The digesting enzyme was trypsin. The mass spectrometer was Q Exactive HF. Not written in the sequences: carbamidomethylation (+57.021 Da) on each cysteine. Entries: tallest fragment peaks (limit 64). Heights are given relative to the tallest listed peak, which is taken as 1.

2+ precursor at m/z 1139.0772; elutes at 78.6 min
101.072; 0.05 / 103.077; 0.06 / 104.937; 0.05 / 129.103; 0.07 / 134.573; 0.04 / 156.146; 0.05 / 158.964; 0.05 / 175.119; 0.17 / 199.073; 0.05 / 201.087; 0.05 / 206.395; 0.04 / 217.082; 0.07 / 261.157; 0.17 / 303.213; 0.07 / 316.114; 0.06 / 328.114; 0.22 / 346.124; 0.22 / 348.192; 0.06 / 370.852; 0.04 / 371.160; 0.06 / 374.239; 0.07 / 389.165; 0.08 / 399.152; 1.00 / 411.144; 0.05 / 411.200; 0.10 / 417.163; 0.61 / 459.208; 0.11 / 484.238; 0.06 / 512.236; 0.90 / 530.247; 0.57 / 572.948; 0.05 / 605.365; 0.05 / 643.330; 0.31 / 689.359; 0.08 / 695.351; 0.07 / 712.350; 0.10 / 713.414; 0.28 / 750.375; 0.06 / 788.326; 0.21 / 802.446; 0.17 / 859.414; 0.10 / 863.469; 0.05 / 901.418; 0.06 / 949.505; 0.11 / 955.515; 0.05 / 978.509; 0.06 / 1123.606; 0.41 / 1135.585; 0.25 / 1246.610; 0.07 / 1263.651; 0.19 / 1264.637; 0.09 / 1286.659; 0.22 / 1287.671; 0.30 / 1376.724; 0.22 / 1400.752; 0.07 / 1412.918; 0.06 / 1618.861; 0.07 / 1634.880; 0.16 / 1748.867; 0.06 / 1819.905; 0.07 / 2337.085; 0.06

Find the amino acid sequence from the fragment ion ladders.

The precursor appears at m/z 1139.0772 with charge 2+; its neutral mass is 2276.140 Da.

y ladder, starting at 19.018 for water plus a proton, read from the C-terminus:
y1 175.119: +156.101 = R
y2 303.213: +128.094 = K
y 689.359: +386.146 = unidentified residues
y 802.446: +113.087 = L/I
y 949.505: +147.059 = F
y 1135.585: +186.080 = W
y 1263.651: +128.066 = Q
y 1376.724: +113.073 = L/I
y 1618.861: +242.137 = tentatively E + L/I, or K + N, order unknown
From the last y ion to the whole peptide (MH+): 658.29 = unidentified residues

In the b series, reading runs from the N-terminus and begins at a proton (1.007):
b2 217.082: +216.075 = tentatively D + T, or E + S, order unknown
b3 346.124: +129.042 = E
b4 459.208: +113.084 = L/I
b5 530.247: +71.039 = A
b7 788.326: +258.079 = perhaps E + E
b8 901.418: +113.092 = L/I

Between the cleavages of b 530.247 and y 1618.861, by the precursor mass: 129.05 = E
Between the cleavages of b 788.326 and y 1618.861, by the precursor mass: 129.03 = E

Together the steps give {216.075}ELAEELLQWFL{386.146}KR, with each open stretch written as its mass. Mass does not tell L from I, so L stands for either.

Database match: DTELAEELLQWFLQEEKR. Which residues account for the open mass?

Gap 216.075 -> DT (216.075)
Gap 386.146 -> QEE (386.144)
Whole peptide: calculated 2276.132 Da, measured 2276.140.

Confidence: almost certain
Annotated peaks: 175.12 [y_1 +R] | 303.21 [y_2 +K] | 689.36 [y_5 +QEE] | 802.45 [y_6 +L] | 949.51 [y_7 +F] | 1135.59 [y_8 +W] | 1263.65 [y_9 +Q] | 1376.72 [y_10 +L] | 1618.86 [y_12 +EL] | 217.08 [b_2 +DT] | 346.12 [b_3 +E] | 459.21 [b_4 +L] | 530.25 [b_5 +A] | 788.33 [b_7 +EE] | 901.42 [b_8 +L] | 1246.61 [y_9-NH3] | 199.07 [b_2-H2O] | 328.11 [b_3-H2O] | 512.24 [b_5-H2O] | 201.09 [int. AE] | 261.16 [int. FL] | 101.07 [imm. Q]